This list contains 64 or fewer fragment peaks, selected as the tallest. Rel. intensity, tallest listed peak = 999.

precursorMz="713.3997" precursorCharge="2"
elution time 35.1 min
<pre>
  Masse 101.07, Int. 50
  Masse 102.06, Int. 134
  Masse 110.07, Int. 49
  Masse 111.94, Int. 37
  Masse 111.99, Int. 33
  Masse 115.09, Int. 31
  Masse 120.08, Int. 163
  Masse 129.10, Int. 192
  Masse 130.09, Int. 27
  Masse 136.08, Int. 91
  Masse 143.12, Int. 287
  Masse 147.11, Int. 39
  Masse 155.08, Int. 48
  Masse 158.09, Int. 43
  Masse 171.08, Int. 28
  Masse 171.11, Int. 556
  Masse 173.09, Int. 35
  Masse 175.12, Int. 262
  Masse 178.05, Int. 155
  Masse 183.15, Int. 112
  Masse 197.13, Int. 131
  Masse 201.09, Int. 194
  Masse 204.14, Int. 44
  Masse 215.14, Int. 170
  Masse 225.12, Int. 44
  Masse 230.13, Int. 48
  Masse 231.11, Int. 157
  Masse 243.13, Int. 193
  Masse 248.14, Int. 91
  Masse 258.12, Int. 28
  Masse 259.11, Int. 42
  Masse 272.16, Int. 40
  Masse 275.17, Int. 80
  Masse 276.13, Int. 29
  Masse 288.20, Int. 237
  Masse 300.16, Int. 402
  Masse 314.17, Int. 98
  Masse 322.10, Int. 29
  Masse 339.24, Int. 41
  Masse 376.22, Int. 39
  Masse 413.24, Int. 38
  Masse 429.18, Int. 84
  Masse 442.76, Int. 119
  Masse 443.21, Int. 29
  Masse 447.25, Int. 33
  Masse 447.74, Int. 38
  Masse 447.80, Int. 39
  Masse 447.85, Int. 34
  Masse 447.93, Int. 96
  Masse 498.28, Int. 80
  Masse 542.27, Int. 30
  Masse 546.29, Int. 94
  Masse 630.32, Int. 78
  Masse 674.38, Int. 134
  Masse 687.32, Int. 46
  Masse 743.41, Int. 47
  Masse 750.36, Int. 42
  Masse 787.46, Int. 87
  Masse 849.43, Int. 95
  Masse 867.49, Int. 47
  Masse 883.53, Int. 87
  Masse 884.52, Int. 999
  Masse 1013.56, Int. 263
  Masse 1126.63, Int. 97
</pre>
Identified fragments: 175.12 (y_1 +R), 288.20 (y_2 +L), 884.52 (y_7), 442.76 (y_7++), 1013.56 (y_8 +E), 1126.63 (y_9 +L), 300.16 (b_3 +ADI), 413.24 (b_4 +L), 542.27 (b_5 +E), 158.09 (y_1-NH3), 867.49 (y_7-NH3), 498.28 (y_8-H2O++), 272.16 (a_3), 102.06 (Imm-E), 110.07 (Imm-H)
Proposed sequence: ADILEMTVKHLR, 90%
Mods: none | Precursor mass error: +2.7 ppm | Cleavages seen: 5 of 11 | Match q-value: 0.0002 | Precursor neutral mass: 1424.785 Da

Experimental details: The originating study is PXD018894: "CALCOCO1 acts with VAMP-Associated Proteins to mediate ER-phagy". Sample from Homo sapiens. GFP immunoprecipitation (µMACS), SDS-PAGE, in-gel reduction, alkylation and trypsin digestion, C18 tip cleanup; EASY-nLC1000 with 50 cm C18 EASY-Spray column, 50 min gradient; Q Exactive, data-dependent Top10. Sample details: strain: Flp-In T-REx HEK293; material: cell lysate; genotype: stable expression of EGFP-CALCOCO1; treatment: bait: EGFP-CALCOCO1; extract: GFP immunoprecipitate. The proteins underwent trypsin digestion. Instrument used: Q Exactive. Fragmentation used: HCD.